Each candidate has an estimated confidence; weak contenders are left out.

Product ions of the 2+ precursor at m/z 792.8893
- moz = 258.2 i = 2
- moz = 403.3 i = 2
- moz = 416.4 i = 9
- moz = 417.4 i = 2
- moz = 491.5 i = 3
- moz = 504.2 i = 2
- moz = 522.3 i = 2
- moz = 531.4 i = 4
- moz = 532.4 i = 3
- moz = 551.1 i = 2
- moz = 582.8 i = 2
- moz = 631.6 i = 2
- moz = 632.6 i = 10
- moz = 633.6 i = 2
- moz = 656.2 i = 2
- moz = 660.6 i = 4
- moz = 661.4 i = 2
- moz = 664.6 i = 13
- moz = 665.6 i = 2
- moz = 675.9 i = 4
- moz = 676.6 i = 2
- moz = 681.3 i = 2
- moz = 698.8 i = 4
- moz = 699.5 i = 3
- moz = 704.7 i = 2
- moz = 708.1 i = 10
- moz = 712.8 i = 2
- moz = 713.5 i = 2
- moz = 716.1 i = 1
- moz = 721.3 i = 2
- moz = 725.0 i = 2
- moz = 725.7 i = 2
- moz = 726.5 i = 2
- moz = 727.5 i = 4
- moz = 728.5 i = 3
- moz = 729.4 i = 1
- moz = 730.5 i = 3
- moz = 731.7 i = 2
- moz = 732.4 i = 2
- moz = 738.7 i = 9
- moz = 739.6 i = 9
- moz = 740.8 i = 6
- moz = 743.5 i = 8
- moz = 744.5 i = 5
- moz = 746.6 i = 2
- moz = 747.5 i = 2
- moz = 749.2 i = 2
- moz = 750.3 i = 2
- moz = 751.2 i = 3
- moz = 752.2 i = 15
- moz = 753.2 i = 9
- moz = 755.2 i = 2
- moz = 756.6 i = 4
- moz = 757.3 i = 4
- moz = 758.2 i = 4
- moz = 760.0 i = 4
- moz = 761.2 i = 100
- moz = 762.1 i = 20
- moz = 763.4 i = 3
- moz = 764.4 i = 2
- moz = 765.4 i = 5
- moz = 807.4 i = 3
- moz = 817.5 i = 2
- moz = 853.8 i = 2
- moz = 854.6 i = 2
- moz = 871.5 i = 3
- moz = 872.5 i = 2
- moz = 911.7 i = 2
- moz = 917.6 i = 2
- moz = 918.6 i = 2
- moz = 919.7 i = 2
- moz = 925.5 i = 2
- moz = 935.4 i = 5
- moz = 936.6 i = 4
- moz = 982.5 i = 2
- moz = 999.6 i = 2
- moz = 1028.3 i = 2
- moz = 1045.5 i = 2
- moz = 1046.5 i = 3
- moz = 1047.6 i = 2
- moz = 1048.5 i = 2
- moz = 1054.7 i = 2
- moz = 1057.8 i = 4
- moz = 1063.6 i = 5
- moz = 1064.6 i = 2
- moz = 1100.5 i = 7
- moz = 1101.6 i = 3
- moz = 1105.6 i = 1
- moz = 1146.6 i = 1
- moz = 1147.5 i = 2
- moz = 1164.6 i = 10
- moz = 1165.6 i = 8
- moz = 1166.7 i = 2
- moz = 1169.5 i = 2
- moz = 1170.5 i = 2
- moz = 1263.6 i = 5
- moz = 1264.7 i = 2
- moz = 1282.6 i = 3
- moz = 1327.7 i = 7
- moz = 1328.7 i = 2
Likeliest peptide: (cam)-LSYTQQM(ox)EDLKR
Est. probability: 85%
Alternatives: n/a
Modified residues: carbamidomethylation on the N-terminus and oxidation on M7
Elemental formula: C66H109N19O24S
Calculated monoisotopic mass: 1583.7614 Da
Precursor error: +1.7 ppm
Matched intensity: 21%
Bond coverage: 10 of 11
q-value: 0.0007
Source protein: Myosin-6 (Myh6, Q02566)
Protein positions: 1308-1319
Organism: Mus musculus
Neutral mass: 1583.764 Da
Fragment matches:
* 664.6 = y10++
* 1164.6 = y9+
* 708.1 = y11++
* 416.4 = y3+
* 1165.6 = y9+ isotope
* 1327.7 = y10+
* 935.4 = y7+
* 1063.6 = y8+
* 531.4 = y4+
* 936.6 = y7+ isotope
* 1046.5 = y8-NH3+
* 807.4 = y6+
* 1282.6 = b10+
* 417.4 = y3+ isotope
* 403.3 = b3-H2O+
* 504.2 = b4-H2O+
* 1328.7 = y10+ isotope
* 1047.6 = y8-NH3+ isotope
* 1064.6 = y8+ isotope
* 925.5 = b7+

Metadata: The material is from Mus musculus. The sample: material: heart ventricle lysate; treatment: anti-RyR2 antibody. The digest was prepared with trypsin. MS instrument: LTQ Orbitrap Discovery | fragmentation: CID. Expect fragment mass errors of up to 0.5 m/z.